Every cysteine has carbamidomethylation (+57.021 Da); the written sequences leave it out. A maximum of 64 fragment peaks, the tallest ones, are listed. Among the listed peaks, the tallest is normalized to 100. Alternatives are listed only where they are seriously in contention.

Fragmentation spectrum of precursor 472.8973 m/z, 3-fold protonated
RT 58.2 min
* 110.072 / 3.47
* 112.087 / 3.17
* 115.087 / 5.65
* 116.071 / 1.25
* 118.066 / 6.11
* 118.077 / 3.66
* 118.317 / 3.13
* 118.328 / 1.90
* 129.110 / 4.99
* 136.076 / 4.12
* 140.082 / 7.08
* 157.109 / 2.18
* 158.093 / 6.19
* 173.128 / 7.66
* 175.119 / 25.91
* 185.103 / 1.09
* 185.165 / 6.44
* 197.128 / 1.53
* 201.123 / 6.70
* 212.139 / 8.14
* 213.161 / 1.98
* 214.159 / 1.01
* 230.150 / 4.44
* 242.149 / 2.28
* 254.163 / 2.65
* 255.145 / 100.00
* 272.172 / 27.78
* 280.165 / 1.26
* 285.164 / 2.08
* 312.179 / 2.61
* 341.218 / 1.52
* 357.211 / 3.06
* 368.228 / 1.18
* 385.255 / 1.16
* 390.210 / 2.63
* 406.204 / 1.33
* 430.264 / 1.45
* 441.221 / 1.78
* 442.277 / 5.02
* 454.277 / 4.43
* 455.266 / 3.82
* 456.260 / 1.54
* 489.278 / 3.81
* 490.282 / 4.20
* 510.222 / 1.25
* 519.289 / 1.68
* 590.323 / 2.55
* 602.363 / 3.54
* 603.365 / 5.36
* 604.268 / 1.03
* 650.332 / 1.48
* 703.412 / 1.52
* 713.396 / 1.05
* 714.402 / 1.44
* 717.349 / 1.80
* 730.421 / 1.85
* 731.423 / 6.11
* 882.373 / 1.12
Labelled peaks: [(175.119, "y1 +R"), (312.179, "y2 +H"), (441.221, "y3 +E"), (882.373, "y6 +DYY"), (510.222, "y7++ +H"), (285.164, "b2 +QR"), (650.332, "b5 +IHD"), (157.109, "y1-H2O"), (158.093, "y1-NH3"), (110.072, "immonium H"), (112.087, "immonium R-NH3"), (136.076, "immonium Y")]
Suggested sequence: QRIHDYYEHR
Estimated probability: 0.99
Modified residues: none
Calculated monoisotopic mass: 1415.6694 Da
Error: +0.4 ppm
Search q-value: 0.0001

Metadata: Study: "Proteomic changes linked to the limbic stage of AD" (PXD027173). The material is from Homo sapiens. Experimental condition: material: brain tissue, entorhinal cortex; clinical group: Alzheimer's disease (Braak stage III-IV); extract: NAS-d3 chemical acetylation, unenriched peptides (global proteome and acetylome). Digestion enzyme: trypsin. Recorded with HCD fragmentation (instrument: Q Exactive HF).